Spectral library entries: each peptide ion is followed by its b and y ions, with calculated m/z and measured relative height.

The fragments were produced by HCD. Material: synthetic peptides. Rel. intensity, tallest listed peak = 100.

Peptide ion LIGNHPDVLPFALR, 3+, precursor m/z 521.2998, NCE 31
175.119 48 y1
227.175 27 b2
284.197 6 b3
288.203 10 y2
302.184 31 y5 2+
359.240 15 y3
423.727 8 b8 2+
506.309 27 y4
514.300 5 y9 2+
535.299 8 b5
582.830 8 y10 2+
603.361 100 y5
668.362 50 y12 2+
694.390 2 b13 2+
716.445 4 y6
724.904 34 y13 2+
747.378 7 b7
815.514 11 y7
846.447 35 b8
930.541 7 y8
959.531 12 b9
1027.594 56 y9
1164.652 2 y10

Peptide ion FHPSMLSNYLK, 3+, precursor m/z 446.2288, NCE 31
147.113 42 y1
260.197 33 y2
269.155 1 y4 2+
285.135 100 b2
312.671 3 y5 2+
369.213 7 y6 2+
382.187 5 b3
400.692 1 b7 2+
423.260 14 y3
469.219 30 b4
537.303 24 y4
600.260 34 b5
624.335 96 y5
713.344 5 b6
737.419 20 y6
800.376 1 b7

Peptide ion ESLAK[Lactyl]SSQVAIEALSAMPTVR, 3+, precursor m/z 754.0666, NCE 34
175.119 53 y1
217.082 10 b2
330.166 9 b3
401.203 7 b4
452.225 7 b8 2+
472.288 66 y4
501.759 27 b9 2+
537.277 18 b10 2+
537.784 19 y10 2+
593.819 10 b11 2+
601.319 15 b5
603.328 48 y5
674.365 55 y6
761.397 100 y7
874.482 50 y8
903.442 24 b8
945.519 34 y9
1002.510 13 b9
1073.547 34 b10
1074.561 52 y10
1186.631 8 b11
1187.645 15 y11
1258.682 9 y12

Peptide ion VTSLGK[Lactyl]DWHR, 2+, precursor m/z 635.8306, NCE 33
175.119 22 y1
201.123 22 b2
288.155 11 b3
312.178 13 y2
401.239 1 b4
407.204 2 y5 2+
435.714 14 y6 2+
458.261 2 b5
492.257 18 y7 2+
498.257 32 y3
535.773 23 y8 2+
586.296 17 y9 2+
613.284 26 y4
813.400 14 y5
870.422 100 y6
983.506 26 y7
1070.538 69 y8
1096.542 2 b9
1171.585 13 y9